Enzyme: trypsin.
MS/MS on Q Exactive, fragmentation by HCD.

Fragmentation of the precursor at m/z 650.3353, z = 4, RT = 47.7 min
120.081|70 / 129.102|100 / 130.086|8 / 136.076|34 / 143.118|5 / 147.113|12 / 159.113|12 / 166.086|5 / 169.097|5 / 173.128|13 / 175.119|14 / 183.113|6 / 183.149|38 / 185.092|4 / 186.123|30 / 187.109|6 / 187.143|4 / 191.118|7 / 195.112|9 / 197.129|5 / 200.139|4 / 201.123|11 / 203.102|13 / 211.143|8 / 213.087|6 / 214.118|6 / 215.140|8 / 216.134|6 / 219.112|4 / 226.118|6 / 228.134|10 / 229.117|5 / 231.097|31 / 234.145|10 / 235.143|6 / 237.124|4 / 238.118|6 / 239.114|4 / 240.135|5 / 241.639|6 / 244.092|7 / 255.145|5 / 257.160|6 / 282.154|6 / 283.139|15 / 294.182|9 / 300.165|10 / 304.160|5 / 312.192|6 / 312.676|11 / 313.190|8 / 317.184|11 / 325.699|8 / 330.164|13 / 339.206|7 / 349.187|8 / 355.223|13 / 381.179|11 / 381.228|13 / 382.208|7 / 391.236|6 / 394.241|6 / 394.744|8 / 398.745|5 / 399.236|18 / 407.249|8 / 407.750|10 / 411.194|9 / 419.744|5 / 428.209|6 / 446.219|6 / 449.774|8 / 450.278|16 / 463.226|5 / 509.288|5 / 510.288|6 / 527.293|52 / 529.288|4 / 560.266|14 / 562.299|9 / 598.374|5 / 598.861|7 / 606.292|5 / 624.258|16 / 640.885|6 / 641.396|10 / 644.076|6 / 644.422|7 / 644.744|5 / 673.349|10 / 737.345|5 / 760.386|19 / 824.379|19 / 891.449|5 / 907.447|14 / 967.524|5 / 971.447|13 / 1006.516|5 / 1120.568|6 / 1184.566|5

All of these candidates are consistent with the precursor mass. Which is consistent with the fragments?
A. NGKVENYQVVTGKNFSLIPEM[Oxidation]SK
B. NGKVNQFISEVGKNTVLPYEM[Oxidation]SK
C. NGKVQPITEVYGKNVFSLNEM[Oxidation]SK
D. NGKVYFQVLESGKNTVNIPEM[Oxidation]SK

(C)
Ion types: b and y; matched: 5 for A, 5 for B, 14 for C and 6 for D.

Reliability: firm
Fragment annotation: 147.11: y1 | 234.15: y2 | 381.18: y3 | 624.26: y5 | 737.35: y6 | 824.38: y7 | 971.45: y8 | 1184.57: y10 | 300.17: b3 | 399.24: b4 | 527.29: b5 | 312.68: b6(2+) | 419.74: b8(2+) | 967.52: b9 | 129.10: y1-H2O | 130.09: y1-NH3 | 216.13: y2-H2O | 317.18: y3-CH4SO | 560.27: y5-CH4SO | 673.35: y6-CH4SO | 760.39: y7-CH4SO | 907.45: y8-CH4SO | 1006.52: y9-CH4SO | 1120.57: y10-CH4SO | 282.15: b3-H2O | 283.14: b3-NH3 | 381.23: b4-H2O | 382.21: b4-NH3 | 191.12: b4-H2O(2+) | 509.29: b5-H2O | 255.15: b5-H2O(2+) | 304.16: b6-NH3(2+) | 294.18: int(PIT-H2O) | 312.19: int(PIT) | 330.16: int(TEV) | 349.19: int(YGK) | 463.23: int(YGKN) | 120.08: imm F | 136.08: imm Y